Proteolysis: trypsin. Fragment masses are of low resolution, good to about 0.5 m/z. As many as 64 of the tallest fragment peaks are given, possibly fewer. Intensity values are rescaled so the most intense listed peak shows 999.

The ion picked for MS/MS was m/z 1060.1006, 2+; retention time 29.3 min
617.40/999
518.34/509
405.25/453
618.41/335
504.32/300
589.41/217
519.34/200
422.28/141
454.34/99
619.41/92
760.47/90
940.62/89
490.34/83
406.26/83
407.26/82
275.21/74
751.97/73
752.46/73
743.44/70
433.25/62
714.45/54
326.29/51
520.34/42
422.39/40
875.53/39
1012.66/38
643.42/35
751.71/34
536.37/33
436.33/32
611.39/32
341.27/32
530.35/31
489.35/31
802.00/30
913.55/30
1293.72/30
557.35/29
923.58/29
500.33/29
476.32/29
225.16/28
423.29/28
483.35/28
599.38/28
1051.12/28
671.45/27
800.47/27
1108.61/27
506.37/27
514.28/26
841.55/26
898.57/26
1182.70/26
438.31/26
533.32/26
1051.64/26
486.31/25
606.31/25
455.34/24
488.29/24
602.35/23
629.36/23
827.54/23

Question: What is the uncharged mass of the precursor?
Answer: The value is 2118.187 Da, the product of (m/z − 1.00728) and 2.

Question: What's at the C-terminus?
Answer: That is lysine (K).

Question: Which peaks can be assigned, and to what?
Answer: 275.21: y3 +AGK | 422.28: y4 +F | 760.47: y7 +PQL | 1108.61: y10 +SFN | 751.97: y14++ | 405.25: b3 +IYQ | 518.34: b4 +I | 617.40: b5 +V | 714.45: b6 +P | 827.54: b7 +L | 940.62: b8 +L | 500.33: b4-H2O | 599.38: b5-H2O | 923.58: b8-NH3 | 490.34: a4 | 589.41: a5 | 1051.12: p-H2O++ | 406.26: b3 M+1 | 519.34: b4 M+1 | 618.41: b5 M+1

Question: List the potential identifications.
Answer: IYQIVPLLASFNPQLFAGK [confident]

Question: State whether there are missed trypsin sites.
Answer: No missed cleavages.

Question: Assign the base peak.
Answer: m/z 617.40 = b5; the first 5 residues (IYQIV), charge 1+.

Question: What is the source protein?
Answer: Serine/threonine-protein kinase TOR1 (TOR1, P35169), residues 359 to 377.

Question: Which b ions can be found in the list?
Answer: b3, b4, b5, b6, b7 and b8.